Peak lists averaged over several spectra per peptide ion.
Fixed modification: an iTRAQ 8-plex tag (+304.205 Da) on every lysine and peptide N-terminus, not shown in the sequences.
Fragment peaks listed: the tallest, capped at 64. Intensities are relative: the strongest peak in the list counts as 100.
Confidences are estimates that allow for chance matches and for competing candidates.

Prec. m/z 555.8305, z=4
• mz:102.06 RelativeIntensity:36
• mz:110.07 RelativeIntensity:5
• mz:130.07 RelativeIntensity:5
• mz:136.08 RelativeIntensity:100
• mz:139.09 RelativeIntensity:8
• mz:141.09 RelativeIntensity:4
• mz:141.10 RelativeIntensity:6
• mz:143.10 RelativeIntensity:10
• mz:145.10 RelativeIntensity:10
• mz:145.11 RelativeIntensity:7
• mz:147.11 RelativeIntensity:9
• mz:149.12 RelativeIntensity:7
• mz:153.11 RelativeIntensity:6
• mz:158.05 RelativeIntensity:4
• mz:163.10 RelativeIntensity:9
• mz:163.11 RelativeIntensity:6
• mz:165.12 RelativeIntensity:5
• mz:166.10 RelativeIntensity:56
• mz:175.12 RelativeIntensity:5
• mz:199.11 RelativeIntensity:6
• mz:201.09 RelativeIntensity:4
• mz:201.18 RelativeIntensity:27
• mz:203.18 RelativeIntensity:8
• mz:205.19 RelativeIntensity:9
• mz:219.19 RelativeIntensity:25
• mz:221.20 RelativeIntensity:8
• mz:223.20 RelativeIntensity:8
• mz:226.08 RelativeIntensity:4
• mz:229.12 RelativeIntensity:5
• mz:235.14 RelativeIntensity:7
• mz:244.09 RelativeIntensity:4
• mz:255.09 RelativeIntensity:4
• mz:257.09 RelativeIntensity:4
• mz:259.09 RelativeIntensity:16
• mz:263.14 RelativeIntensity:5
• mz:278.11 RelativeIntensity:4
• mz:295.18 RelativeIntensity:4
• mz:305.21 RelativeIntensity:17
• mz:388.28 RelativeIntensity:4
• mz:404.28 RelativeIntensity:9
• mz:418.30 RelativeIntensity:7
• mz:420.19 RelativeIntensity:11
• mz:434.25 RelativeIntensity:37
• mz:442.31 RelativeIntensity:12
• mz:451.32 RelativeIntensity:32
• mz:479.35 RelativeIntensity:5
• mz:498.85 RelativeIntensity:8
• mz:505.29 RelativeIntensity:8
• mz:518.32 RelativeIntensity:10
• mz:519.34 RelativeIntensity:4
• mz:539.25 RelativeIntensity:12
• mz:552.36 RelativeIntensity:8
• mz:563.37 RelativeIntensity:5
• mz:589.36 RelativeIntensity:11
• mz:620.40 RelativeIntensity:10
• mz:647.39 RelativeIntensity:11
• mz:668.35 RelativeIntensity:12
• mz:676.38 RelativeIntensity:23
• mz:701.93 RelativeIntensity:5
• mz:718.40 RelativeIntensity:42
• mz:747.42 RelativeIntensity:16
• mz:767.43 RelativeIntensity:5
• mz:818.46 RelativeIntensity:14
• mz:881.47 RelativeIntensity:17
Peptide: EIEAAYNELKK, very high, 99%
Mods: only the fixed ones
Calculated monoisotopic mass: 2219.2930 Da
Explained intensity: 41%
Backbone bonds with an ion: 9 of 10
Order not fixed by the main ion series: I2-E3
Ions assigned: 451.32: y1+, 442.31: y2++, 498.85: y3++, 563.37: y4++, 620.40: y5++, 701.93: y6++, 434.25: b1+, 676.38: b3+, 747.42: b4+, 818.46: b5+, 420.19: internal AAYN, 102.06: immonium E, 136.08: immonium Y, 305.21: cleaved tag

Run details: The sample was taken from Escherichia coli. Fragmentation was carried out by HCD.